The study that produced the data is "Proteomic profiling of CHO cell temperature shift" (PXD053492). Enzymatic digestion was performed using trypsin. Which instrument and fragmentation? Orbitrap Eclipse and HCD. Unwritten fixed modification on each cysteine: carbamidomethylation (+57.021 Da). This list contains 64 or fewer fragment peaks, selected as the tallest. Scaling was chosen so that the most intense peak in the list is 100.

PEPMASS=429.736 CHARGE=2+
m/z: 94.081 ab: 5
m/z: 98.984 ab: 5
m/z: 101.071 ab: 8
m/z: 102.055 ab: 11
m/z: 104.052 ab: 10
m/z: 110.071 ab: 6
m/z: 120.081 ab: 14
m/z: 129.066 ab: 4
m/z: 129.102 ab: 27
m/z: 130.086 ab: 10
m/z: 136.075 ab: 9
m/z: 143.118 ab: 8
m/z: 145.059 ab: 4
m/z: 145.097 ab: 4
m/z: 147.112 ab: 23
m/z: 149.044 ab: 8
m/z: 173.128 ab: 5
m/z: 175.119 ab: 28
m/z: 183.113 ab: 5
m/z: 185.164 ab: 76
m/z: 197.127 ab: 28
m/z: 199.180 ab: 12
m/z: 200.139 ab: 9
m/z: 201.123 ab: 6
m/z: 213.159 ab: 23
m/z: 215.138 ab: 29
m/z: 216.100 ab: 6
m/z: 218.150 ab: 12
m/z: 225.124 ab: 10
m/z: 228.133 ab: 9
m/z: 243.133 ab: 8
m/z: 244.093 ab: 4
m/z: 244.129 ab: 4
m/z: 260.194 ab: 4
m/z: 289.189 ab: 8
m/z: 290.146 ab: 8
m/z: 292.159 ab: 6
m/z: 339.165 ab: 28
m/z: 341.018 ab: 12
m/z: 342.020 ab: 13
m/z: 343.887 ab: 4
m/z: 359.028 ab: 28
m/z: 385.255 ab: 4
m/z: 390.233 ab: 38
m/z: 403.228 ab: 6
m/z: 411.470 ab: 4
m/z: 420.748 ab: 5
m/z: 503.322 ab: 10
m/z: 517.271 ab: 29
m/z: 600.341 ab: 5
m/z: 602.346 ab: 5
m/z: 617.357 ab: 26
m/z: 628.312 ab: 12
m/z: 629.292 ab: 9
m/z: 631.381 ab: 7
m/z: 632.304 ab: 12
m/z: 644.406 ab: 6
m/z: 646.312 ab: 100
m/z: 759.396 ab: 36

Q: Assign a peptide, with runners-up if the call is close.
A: VLENLDR [99%]

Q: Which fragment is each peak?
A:
- 175.119: y1+
- 290.146: y2+
- 403.228: y3+
- 517.271: y4+
- 646.312: y5+
- 759.396: y6+
- 213.159: b2+
- 629.292: y5-NH3+
- 185.164: a2+
- 102.055: immonium E

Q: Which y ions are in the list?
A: y1, y2, y3, y4, y5 and y6.

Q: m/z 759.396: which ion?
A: m/z 759.396 represents y6+, namely the last 6 residues (LENLDR), charge 1+.